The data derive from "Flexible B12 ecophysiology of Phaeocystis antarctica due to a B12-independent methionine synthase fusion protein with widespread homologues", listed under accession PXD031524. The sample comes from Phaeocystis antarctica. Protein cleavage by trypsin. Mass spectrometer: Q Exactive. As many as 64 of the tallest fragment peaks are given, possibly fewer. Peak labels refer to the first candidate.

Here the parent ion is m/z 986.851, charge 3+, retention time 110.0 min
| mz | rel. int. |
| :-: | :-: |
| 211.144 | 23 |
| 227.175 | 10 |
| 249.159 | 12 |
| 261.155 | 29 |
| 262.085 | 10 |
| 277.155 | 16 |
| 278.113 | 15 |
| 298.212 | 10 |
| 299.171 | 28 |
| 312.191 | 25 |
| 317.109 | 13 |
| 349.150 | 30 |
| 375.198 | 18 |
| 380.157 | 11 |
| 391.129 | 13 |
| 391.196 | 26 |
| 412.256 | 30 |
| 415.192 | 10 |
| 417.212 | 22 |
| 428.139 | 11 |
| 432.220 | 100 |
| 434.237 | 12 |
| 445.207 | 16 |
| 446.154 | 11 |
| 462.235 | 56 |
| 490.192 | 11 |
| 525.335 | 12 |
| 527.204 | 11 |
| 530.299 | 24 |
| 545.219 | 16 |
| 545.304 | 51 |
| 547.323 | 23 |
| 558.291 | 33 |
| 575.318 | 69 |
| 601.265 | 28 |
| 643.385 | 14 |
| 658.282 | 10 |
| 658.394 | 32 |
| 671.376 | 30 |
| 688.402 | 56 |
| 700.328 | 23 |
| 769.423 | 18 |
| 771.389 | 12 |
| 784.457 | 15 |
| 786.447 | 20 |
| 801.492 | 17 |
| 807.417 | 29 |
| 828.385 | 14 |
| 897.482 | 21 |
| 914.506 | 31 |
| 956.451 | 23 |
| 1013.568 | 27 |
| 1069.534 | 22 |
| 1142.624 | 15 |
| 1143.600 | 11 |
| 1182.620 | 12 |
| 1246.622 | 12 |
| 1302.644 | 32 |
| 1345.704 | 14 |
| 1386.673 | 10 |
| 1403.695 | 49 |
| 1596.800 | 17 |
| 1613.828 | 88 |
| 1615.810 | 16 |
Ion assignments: 261.155 y2 | 375.198 y3 | 432.220 y4 | 545.304 y5 | 658.394 y6 | 786.447 y7 | 914.506 y8 | 1013.568 y9 | 1142.624 y10 | 1302.644 y11 | 1403.695 y12 | 1613.828 y14 | 807.417 y14²⁺ | 277.155 b2 | 391.196 b3 | 462.235 b4 | 575.318 b5 | 688.402 b6 | 801.492 b7 | 1246.622 b12 | 1345.704 b13 | 415.192 y4-NH3 | 769.423 y7-NH3 | 897.482 y8-NH3 | 1386.673 y12-NH3 | 1596.800 y14-NH3 | 445.207 b4-NH3 | 558.291 b5-NH3 | 671.376 b6-NH3 | 784.457 b7-NH3 | 249.159 a2 | 434.237 a4 | 547.323 a5 | 211.144 internal PI | 227.175 internal LI | 262.085 internal TC(+57.02) | 278.113 internal YN | 298.212 internal ALI | 299.171 internal NAL | 312.191 internal PIT | 317.109 internal GSGD | 349.150 internal YNA | 391.129 internal TC(+57.02)E | 412.256 internal NALI | 601.265 internal PITC(+57.02)E | 700.328 internal PITC(+57.02)EV
Putative peptide: IYNALIIGSGDEVPITC(+57.02)EVQQLLGNNK (0.99)
Molecular formula: C129H212N34O43S
Bond coverage: 19 of 26
Protein match: ATP synthase subunit beta (atpB, G9FI98)
Position in protein: 31-57
Precursor neutral mass: 2957.531 Da